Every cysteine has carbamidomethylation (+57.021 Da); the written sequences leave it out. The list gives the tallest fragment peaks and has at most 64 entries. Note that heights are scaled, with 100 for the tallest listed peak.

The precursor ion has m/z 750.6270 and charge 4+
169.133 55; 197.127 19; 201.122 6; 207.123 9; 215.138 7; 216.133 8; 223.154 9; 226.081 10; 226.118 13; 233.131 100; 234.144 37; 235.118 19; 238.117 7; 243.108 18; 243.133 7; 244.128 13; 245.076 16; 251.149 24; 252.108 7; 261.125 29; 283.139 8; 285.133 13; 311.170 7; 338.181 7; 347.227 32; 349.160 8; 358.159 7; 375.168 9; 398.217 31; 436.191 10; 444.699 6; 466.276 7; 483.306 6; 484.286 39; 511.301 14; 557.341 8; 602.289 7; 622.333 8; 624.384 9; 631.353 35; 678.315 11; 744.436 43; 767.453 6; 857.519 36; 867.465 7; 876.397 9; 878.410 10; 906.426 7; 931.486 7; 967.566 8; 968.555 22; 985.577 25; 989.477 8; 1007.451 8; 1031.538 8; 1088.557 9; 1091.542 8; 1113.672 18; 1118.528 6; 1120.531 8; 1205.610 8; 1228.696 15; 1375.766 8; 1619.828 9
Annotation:
a2 233.131
y6 744.436
y4 484.286
y2 234.144
y7 857.519
y5 631.353
y3 347.227
internal LFH 398.217
b2 261.125
y8 985.577
internal HL 251.149
y8-NH3 968.555
b2-CH4SO 197.127
internal PH 235.118
internal NQ 243.108
y9 1113.672
internal DE 245.076
y10 1228.696
internal ILFH 511.301
internal DK 244.128
internal FH 285.133
internal PHNSIE 678.315
internal SPHN 436.191
y18^2 1088.557
internal HL-CO 223.154
b3 375.168
y13 1619.828
internal PH-CO 207.123
y8-H2O 967.566
y9^2 557.341
y20^2 1205.610
y11 1375.766
y2-H2O 216.133
internal PHN 349.160
y17^2 1031.538
internal IE-CO 215.138
internal HN 252.108
y15^2 931.486
b3-CH4SO 311.170
internal HLS 338.181
y4-H2O 466.276
internal EID 358.159
internal IE 243.133
internal SI 201.122
Rank 1: M(+15.99)LNQSPHNSIEIDEFDKQILFHLSK
Confidence: 99%
PTMs: oxidation on M1 | Formula: C133H207N35O42S | Error: -2.3 ppm | Intensity explained: 79% | Bond coverage: 17 of 24 | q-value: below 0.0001 | From protein: Response regulator receiver protein (Fjoh_0792, A5FLT8) | Protein positions: 159-183

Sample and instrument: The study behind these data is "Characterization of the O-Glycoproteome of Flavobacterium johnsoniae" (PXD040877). The sample comes from Flavobacterium johnsoniae UW101. The sample: strain: UW101; material: soluble fraction; extract: SDS-PAGE gel bands, trypsin digest. The proteins were cleaved with trypsin. The experiment used Orbitrap Fusion Lumos as its mass spectrometer.